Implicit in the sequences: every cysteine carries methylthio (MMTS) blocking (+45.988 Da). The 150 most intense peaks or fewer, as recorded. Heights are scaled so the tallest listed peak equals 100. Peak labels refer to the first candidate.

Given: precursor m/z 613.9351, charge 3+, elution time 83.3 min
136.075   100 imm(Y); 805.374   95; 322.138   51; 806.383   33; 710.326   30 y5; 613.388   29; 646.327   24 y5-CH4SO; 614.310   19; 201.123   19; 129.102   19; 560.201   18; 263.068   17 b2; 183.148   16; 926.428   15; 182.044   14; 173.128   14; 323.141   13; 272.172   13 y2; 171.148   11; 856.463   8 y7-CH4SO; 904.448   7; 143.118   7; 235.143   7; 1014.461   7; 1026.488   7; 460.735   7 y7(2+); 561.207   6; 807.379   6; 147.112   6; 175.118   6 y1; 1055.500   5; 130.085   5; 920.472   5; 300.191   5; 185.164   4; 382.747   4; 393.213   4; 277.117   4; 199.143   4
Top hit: DM[Oxidation]IDEEGNPIM[Oxidation]QYPR 90%
Modifications: oxidation on M2 and oxidation on M11
Formula: C76H118N20O29S2
Calculated monoisotopic mass: 1838.7815 Da
Intensity explained: 31%
Cleavages seen: 5 of 14
From protein: Phospholipid-transporting ATPase DNF1 (DNF1, P32660)
Residues: 179-193
Precursor neutral mass: 1838.783 Da
Stretches of unproven order: D1-M2, I3-N8, P9-I10, M11-Y13

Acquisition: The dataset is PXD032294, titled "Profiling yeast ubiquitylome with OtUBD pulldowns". The sample was sourced from Saccharomyces cerevisiae. Sample details: material: whole cell lysate, affinity pulldown eluate; medium: YPD; time: mid-exponential phase. The digestion used trypsin. Spectra from Q Exactive.